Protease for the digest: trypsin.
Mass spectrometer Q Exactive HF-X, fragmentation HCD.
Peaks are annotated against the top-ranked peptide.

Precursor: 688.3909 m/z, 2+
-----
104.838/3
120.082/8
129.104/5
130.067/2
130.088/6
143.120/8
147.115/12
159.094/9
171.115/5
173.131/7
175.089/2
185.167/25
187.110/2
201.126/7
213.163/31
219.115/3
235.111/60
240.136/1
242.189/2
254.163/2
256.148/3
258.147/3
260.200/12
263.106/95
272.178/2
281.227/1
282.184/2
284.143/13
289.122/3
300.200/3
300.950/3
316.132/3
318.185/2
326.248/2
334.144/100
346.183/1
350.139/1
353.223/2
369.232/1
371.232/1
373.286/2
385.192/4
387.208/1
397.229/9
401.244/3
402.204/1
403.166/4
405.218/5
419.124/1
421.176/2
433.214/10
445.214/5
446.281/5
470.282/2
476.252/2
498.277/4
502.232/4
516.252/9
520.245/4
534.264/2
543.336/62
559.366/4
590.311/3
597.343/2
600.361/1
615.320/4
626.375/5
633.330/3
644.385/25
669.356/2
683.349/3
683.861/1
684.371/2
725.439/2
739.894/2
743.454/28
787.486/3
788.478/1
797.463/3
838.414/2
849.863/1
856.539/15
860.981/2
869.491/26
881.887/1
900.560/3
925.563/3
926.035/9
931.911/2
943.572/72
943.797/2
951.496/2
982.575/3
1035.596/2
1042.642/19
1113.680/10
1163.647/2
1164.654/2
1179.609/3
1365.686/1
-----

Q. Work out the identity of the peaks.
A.
immonium F	120.082
y1-H2O	129.104
y1-NH3	130.088
AV-CO internal	143.120
y1	147.115
immonium W	159.094
AV internal	171.115
SL-CO internal	173.131
VS internal	187.110
SL internal	201.126
FA internal	219.115
a2	235.111
AVS-H2O internal	240.136
y2-H2O	242.189
PW-CO internal	256.148
AVS internal	258.147
y2	260.200
b2	263.106
PW internal	284.143
b3-H2O	316.132
FAV internal	318.185
b3	334.144
AVSL internal	371.232
TPW internal	385.192
PWI internal	397.229
SLVT internal	401.244
a4	405.218
b4	433.214
y3	446.281
TPWI internal	498.277
b5-H2O	502.232
b5	520.245
y4	543.336
b6-H2O	615.320
y5-H2O	626.375
b6	633.330
y5	644.385
y6-H2O	725.439
y6	743.454
y7	856.539
y8-H2O	925.563
y8	943.572
y9	1042.642
y10	1113.680

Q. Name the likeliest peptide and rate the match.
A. DFAVSLVTPWIK
Conf.: 99%
Probable co-eluting peptide: VLIPRPETEQLVEWILK [z=3] - b2 213.163, b3 326.248, y3 373.286, y4 559.366, y6 787.486, b9 1035.596